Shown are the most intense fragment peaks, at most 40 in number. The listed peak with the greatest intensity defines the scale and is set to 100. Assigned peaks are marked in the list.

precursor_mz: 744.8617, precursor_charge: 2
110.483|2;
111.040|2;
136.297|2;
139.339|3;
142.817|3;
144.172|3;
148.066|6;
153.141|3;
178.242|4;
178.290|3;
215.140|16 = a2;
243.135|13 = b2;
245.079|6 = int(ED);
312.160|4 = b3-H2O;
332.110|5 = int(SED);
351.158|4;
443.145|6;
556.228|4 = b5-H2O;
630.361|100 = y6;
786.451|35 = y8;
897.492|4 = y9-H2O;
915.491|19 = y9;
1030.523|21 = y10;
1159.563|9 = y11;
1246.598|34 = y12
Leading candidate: LESEDEGVPSTAVR (confidence 90%)
Mods: none; Calculated monoisotopic mass: 1487.7104 Da; Bonds covered: 6 of 13; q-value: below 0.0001; From protein: Cyclin-dependent kinase 1 (cdk-1, P34556); Measured neutral mass: 1487.709 Da; Order not shown by the fragments: L1-E2, G7-V8, P9-R14

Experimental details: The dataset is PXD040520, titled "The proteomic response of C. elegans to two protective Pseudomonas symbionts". The sample originates from Caenorhabditis elegans. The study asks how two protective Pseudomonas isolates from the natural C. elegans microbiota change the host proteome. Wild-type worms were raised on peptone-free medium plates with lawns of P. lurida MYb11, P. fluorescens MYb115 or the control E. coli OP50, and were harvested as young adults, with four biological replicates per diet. Experimental condition: material: whole body; genotype: wild type; treatment: Pseudomonas lurida MYb11; time: 12 h post L4 (young adult); medium: peptone-free medium plates. The proteins were cleaved with trypsin. These are HCD spectra acquired on Orbitrap Fusion Lumos.